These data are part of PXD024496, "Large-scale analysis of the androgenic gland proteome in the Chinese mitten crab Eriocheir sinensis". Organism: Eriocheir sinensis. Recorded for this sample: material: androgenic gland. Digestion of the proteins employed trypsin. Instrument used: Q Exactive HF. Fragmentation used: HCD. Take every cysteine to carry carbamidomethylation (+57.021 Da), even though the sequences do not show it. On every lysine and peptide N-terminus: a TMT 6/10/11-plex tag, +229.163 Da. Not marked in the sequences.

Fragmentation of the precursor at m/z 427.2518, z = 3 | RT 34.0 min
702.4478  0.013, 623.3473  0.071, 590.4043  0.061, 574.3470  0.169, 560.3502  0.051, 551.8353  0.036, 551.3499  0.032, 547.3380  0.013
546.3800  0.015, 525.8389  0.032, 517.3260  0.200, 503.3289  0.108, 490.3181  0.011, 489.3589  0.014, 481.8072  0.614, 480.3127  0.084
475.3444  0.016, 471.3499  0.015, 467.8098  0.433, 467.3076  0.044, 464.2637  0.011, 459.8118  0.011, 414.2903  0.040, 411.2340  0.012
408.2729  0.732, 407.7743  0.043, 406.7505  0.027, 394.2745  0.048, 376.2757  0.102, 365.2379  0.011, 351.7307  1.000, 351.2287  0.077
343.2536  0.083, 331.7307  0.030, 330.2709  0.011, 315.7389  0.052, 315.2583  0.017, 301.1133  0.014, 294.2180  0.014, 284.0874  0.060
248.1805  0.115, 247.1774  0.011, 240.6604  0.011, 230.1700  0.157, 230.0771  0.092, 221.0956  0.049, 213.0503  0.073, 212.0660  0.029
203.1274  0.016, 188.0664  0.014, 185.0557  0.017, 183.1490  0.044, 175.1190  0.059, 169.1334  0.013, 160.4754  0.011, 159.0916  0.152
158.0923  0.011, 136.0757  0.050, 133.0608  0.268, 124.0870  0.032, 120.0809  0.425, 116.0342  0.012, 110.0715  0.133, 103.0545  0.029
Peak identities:
133.0608: y1
294.2180: b1^2
702.4478: b2
351.7307: b2^2
408.2729: b3^2
481.8072: b4^2
517.3260: b5^2
574.3470: b6^2
116.0342: y1-NH3
230.0771: y2-NH3
301.1133: y3-NH3
120.0809: Imm-F
230.1700: tag ion
Peptide: KDLFANN
Certainty: 0.95
PTMs: only the fixed ones; Error: -0.2 ppm; Intensity explained: 59%; Source protein: Skeletal muscle actin 1 (ActSK1, A0A0B5J9E4); Residues: 292-298; Neutral mass: 1278.734 Da; Peptide ends: one end was not made by the enzyme; Stretches of unproven order: none